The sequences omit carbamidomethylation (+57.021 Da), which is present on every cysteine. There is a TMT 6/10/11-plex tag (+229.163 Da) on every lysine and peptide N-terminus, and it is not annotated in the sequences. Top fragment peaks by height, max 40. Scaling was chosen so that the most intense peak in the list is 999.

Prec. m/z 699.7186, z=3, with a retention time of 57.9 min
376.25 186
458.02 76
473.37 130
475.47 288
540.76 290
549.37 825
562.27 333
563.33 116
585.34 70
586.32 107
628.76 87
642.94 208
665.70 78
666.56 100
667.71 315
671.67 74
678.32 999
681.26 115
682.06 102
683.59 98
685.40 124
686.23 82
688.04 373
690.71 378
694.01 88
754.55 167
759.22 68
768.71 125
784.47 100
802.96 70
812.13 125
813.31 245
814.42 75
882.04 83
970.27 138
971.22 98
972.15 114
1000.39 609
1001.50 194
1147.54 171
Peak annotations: 376.25 y1 | 475.47 y2 | 562.27 y3 | 549.37 y7^2 | 585.34 y13^3 | 473.37 b2 | 586.32 b3 | 685.40 b4 | 784.47 b5 | 1000.39 b7 | 1147.54 b8 | 642.94 b9^2 | 768.71 b11^2 | 812.13 b12^2 | 759.22 b11-H2O^2 | 802.96 b12-H2O^2 | 813.31 y5 or y12^2 | 694.01 p-H2O^3 | 563.33 y3 13C | 1001.50 b7 13C
Likeliest peptide: NEIVVTDFHNHSVK
Certainty: 99%
Chemical formula: C88[13C]8H151N23[15N]2O27
Monoisotopic mass: 2096.1420 Da
Precursor mass error: -3.8 ppm
Intensity explained: 52%
Bond coverage: 11 of 13
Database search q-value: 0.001
Protein: Tripartite motif-containing protein 3 (Trim3, Q9R1R2)
Protein positions: 634-647
Taxon: Mus musculus
Neutral mass: 2096.134 Da
Residues whose order the peaks leave open: T6-D7, N10-H11

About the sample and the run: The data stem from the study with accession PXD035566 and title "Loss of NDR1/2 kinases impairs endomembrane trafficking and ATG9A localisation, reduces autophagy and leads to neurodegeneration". The sample originates from Mus musculus. Conditions of this sample: strain: C57BL/6J background; material: hippocampus; time: postnatal day 20; extract: total proteome (phospho-enrichment flow-through), high-pH reversed-phase fraction; tmt mix: 5 control and 5 Ndr1/2 double knockout hippocampi; fraction: high-pH fraction 4. Protein cleavage by trypsin. MS instrument: Orbitrap Eclipse | fragmentation: CID. Expect fragment mass errors of up to 0.5 m/z.